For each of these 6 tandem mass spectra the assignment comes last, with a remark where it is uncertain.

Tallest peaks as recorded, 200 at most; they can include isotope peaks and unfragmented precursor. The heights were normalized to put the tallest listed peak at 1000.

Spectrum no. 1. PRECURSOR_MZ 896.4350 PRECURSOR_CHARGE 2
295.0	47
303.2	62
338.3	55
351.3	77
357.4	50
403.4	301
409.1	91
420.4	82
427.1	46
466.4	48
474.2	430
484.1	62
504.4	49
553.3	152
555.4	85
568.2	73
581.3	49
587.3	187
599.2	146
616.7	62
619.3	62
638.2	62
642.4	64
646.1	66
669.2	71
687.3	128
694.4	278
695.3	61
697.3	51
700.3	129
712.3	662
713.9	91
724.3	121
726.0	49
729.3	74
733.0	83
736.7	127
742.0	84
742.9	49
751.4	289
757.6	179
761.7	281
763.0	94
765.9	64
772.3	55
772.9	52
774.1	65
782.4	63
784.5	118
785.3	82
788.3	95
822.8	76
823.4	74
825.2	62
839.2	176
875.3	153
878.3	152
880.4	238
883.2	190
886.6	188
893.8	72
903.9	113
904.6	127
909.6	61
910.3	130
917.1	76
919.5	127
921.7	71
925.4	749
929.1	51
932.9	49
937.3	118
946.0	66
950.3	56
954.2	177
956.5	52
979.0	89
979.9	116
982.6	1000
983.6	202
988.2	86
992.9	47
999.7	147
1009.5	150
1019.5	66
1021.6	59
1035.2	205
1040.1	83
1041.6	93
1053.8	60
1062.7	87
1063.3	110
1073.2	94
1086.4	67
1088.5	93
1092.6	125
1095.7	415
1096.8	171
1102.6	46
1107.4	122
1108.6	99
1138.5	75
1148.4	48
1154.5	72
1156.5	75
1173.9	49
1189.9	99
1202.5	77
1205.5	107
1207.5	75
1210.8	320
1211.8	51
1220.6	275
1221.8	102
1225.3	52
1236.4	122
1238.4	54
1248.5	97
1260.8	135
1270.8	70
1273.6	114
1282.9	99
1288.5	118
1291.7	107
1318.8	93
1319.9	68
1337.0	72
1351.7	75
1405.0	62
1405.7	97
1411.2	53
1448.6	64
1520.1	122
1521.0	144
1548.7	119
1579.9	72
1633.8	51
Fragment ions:
982.6 → y10
925.4 → y9
712.3 → b9-H3PO4
474.2 → y4
1095.7 → y11
1210.8 → y12
403.4 → y3
1220.6 → b15-H3PO4
983.6 → y10+i
587.3 → y5
757.6 → y7
1096.8 → y11+i
599.2 → b8-H3PO4
700.3 → y6
1092.6 → b13
937.3 → b12-H3PO4
1205.5 → b14
1291.7 → b16-H3PO4
1318.8 → b15
742.0 → y16(2+)
1351.7 → y14-NH3
669.2 → a8
1319.9 → b15+i
484.1 → b7-H3PO4
697.3 → b8
1211.8 → y12+i
Interpretation: T(ph)AGGGSADLGPAGLLALDR
Chance of being right: 0.65
Other possibilities: TAGGGS(ph)ADLGPAGLLALDR (0.30)
The site of the modification is ambiguous.

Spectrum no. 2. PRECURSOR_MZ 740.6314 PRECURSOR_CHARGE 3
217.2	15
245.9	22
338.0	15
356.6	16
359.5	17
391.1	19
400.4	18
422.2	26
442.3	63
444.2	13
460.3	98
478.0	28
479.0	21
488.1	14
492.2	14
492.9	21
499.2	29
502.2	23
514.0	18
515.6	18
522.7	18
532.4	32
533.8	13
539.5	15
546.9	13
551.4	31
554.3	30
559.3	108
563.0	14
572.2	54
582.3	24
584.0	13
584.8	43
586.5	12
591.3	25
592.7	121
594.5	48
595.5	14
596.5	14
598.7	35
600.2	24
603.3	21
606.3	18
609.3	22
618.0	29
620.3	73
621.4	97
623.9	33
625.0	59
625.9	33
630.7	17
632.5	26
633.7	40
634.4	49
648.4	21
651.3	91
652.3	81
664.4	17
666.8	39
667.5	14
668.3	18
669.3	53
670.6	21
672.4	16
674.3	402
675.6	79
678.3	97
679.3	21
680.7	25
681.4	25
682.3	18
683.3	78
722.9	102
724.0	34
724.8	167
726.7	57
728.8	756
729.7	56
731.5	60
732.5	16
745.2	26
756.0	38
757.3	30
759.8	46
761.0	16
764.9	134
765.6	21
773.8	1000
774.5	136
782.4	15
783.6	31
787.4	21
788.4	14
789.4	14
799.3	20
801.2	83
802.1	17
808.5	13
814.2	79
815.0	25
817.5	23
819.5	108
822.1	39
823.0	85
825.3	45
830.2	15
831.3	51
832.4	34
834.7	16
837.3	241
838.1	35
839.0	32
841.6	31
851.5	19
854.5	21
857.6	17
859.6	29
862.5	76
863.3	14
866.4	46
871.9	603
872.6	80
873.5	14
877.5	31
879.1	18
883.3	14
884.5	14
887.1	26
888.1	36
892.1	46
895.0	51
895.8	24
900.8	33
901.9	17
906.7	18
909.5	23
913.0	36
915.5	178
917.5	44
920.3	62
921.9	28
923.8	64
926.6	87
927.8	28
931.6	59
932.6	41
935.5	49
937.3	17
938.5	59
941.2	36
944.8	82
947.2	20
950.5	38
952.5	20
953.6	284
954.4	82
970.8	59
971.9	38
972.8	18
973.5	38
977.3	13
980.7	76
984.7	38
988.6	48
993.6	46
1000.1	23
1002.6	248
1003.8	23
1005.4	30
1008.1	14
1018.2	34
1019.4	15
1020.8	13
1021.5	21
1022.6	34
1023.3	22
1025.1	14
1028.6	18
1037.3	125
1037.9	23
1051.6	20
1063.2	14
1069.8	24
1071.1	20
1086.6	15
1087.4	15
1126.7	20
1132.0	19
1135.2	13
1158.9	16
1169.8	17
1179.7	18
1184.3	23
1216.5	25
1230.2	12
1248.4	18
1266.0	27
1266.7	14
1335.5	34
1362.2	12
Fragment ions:
773.8 → y12(2+) or b13(2+)
871.9 → y14(2+)
674.3 → y6
953.6 → y17-H3PO4(2+)
1002.6 → y17(2+)
837.3 → b8
915.5 → y15(2+)
724.8 → b13-H3PO4(2+) or y12-H3PO4(2+)
764.9 → b13-H2O(2+) or y12-H2O(2+)
1037.3 → b18(2+)
592.7 → y10-H3PO4(2+)
559.3 → y5
954.4 → y8
838.1 → b8+i
1335.5 → b12-H3PO4
787.4 → y7
788.4 → y7+i
Interpretation: SESSSPVYTT(ph)M(ox)S(ph)LDGQNLK
Chance of being right: 0.95
Modifications: phosphorylation on T10, oxidation on M11 and phosphorylation on S12
Bonds covered: 9 of 18

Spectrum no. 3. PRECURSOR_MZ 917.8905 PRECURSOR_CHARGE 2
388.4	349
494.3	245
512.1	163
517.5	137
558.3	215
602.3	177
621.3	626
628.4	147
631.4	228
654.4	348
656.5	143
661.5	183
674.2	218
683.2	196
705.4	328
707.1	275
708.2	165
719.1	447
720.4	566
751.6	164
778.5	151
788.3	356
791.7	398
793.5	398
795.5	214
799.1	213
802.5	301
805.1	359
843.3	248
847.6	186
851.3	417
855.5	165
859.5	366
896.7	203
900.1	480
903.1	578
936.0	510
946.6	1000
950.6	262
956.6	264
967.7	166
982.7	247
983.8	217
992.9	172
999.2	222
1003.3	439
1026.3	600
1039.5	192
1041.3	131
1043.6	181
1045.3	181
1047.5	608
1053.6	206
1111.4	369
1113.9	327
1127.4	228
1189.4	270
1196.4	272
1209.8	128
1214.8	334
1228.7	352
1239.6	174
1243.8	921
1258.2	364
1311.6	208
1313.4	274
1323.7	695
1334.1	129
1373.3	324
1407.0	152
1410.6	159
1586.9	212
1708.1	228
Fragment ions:
946.6 → y9
1243.8 → y12
621.3 → y6
1047.5 → y10
720.4 → y7
788.3 → b7
1214.8 → b11
494.3 → b5-H3PO4
1586.9 → b15
1410.6 → y13
Interpretation: QQPAS(ph)PVTPEVVSDADD
Chance of being right: 0.60
Other possibilities: QQPASPVT(ph)PEVVSDADD (0.40)
The site of the modification is ambiguous.

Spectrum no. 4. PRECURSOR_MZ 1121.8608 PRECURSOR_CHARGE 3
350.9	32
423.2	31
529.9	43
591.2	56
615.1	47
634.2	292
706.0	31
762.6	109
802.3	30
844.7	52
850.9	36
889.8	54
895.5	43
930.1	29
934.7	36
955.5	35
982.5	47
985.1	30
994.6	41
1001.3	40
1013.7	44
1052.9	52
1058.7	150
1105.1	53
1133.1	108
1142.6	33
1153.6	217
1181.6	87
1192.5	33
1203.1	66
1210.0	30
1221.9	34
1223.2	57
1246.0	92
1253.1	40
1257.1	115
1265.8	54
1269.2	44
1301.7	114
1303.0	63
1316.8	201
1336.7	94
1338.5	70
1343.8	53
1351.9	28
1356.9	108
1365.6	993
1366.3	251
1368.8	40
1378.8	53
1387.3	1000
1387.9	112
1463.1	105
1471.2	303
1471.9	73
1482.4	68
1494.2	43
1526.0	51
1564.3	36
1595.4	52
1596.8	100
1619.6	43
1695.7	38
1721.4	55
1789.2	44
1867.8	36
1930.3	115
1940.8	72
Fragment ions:
1387.3 → y27(2+)
1365.6 → b27(2+) or b28-H3PO4(2+)
1471.2 → y29(2+)
634.2 → y6
1153.6 → b21(2+)
1316.8 → b27-H3PO4(2+)
1058.7 → y12
1257.1 → b24-H2O(2+)
1301.7 → b25(2+)
762.6 → y8
1356.9 → b27-H2O(2+)
1133.1 → b22-H3PO4(2+)
1463.1 → b29(2+) or y29-NH3(2+)
1596.8 → b17-H3PO4
1336.7 → y14
1181.6 → b23-H3PO4(2+)
591.2 → b6
1595.4 → b32(2+)
982.5 → b11-H3PO4
529.9 → y12(2+)
1142.6 → y22(2+)
423.2 → b4
985.1 → y19(2+)
Interpretation: AAS(ph)IPAPPPPTAEDEGLFWDYGPAAGAPPPPAR
Chance of being right: 0.90
Modifications: phosphorylation on S3
Bonds covered: 9 of 32
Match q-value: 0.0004

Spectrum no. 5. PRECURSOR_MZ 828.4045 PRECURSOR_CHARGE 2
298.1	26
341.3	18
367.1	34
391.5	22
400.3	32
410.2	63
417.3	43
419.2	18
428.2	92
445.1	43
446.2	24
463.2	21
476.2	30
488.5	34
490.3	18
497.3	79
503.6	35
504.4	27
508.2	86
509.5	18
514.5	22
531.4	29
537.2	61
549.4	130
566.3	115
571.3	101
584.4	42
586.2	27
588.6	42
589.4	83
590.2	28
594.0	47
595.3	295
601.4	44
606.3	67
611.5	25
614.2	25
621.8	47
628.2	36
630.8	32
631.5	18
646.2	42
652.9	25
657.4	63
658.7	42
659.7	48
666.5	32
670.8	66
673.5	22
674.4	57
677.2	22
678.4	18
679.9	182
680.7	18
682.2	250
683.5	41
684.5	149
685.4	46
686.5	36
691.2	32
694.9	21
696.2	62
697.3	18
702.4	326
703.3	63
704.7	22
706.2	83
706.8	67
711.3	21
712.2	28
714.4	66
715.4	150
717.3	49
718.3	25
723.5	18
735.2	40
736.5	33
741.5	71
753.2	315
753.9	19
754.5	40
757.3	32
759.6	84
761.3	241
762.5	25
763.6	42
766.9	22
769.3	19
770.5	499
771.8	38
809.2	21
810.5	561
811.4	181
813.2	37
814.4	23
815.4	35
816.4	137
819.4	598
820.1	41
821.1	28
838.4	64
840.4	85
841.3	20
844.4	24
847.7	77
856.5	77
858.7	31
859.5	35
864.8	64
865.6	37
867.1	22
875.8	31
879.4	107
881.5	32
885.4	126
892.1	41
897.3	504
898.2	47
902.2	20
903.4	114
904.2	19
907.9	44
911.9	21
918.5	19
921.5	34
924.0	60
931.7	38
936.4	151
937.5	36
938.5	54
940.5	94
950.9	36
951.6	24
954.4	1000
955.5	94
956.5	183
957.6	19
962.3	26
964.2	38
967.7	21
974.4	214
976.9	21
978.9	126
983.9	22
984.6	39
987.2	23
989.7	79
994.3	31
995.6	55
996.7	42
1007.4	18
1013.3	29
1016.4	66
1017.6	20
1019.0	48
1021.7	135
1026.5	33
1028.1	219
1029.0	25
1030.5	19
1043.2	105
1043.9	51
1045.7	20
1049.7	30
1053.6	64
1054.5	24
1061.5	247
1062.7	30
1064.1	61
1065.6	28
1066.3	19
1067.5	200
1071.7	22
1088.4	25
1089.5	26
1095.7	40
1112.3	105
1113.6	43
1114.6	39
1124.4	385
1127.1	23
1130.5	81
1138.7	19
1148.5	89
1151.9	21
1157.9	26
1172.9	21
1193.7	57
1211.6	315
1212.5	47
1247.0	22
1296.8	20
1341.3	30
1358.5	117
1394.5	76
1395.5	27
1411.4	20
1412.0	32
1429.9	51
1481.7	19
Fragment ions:
954.4 → y10
819.4 → precursor-H2O(2+)
897.3 → y9
1124.4 → y12
702.4 → b7
753.2 → y7
1211.6 → y13
595.3 → y5
682.2 → y6
1061.5 → b12
974.4 → b11
1067.5 → y11
956.5 → b11-H2O
679.9 → y14(2+)
936.4 → y10-H2O
715.4 → y15(2+)
684.5 → b7-H2O
816.4 → b9
885.4 → b10-H2O
1358.5 → y14
903.4 → b10
879.4 → y9-H2O
571.3 → b6-H2O
955.5 → y10+i
1148.5 → b13
508.2 → y4
840.4 → y8
589.4 → b6
1130.5 → b13-H2O
497.3 → y5-H3PO4
410.2 → y4-H3PO4
703.3 → b7+i
674.4 → a7
1212.5 → y13+i
898.2 → y9+i
685.4 → b7-H2O+i
445.1 → b4
937.5 → y10-H2O+i
1026.5 → y12-H3PO4
298.1 → b3
841.3 → y8+i
904.2 → b10+i
957.6 → b11-H2O+i
Interpretation: LLAFSGLGGSASSPS(ph)PK
Chance of being right: 0.90
Other possibilities: LLAFSGLGGSASS(ph)PSPK (0.10)
The site of the modification is ambiguous.
Modifications: phosphorylation on S15
Bonds covered: 12 of 16

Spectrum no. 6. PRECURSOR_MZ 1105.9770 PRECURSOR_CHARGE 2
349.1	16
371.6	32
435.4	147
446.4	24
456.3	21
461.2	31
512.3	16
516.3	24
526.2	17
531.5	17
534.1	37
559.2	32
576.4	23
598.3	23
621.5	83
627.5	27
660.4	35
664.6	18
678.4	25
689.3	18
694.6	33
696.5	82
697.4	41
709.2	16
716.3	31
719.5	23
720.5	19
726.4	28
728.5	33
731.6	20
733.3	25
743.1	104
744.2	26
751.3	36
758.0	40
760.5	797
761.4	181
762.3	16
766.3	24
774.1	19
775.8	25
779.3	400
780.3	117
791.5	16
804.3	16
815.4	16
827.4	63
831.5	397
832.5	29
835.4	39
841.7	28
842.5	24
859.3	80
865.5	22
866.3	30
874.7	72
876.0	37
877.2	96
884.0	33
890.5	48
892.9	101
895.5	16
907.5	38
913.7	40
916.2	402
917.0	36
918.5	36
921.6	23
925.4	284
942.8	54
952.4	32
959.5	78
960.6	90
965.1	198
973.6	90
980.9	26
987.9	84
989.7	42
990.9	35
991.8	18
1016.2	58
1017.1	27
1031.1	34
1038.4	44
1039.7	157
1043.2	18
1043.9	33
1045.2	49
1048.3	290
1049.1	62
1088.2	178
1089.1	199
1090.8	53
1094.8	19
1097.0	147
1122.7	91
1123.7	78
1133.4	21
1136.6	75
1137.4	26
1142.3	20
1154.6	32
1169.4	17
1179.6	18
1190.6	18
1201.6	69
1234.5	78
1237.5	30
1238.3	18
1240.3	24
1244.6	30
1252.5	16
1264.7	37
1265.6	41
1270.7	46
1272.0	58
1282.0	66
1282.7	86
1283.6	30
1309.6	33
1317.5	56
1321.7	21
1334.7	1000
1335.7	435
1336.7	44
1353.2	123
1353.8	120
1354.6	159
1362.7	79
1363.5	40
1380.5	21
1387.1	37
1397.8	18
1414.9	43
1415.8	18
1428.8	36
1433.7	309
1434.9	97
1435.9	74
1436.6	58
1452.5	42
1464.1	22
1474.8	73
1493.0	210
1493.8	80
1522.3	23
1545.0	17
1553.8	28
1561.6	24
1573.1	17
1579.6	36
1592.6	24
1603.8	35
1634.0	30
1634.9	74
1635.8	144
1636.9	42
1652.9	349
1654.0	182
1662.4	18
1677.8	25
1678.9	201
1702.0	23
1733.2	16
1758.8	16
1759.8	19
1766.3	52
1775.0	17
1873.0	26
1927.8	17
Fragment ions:
1334.7 → y11
760.5 → y6
1335.7 → y11+i
779.3 → b7-H3PO4
831.5 → y7
1652.9 → y14
1433.7 → b12-H2O
1493.0 → y13
1678.9 → b15-H3PO4
1654.0 → y14+i
761.4 → y6+i
1097.0 → precursor-H2O(2+)
435.4 → y3
1635.8 → y14-NH3
1353.8 → b12-H3PO4
780.3 → b7-H3PO4+i
877.2 → b7
1122.7 → y9
1282.7 → b11-H3PO4
621.5 → b5-H3PO4
1493.8 → y13+i
859.3 → b7-H2O
1362.7 → b11-H2O
1234.5 → b10-H2O
959.5 → y8
1123.7 → y9+i
1634.9 → y14-H2O
1474.8 → y13-H2O
1636.9 → y14-NH3+i
559.2 → b4
1154.6 → b10-H3PO4
461.2 → b4-H3PO4
1283.6 → b11-H3PO4+i
832.5 → y7+i
1677.8 → b14
678.4 → b6-H3PO4
719.5 → b5
1380.5 → b11
Interpretation: T(ph)YTIC(cam)GTPDYQAPEVIM(ox)R
Chance of being right: 0.50
Other possibilities: TYT(ph)IC(cam)GTPDYQAPEVIM(ox)R (0.45)
The site of the modification is ambiguous.

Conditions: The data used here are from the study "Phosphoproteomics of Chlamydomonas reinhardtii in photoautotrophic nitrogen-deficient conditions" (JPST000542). Phosphopeptide-enriched digests of Chlamydomonas cells analysed by LC-MS/MS on an LTQ Orbitrap. The digestion used trypsin. Instrument used: LTQ Orbitrap. Fragments were measured at unit resolution, so match them within 0.5 m/z.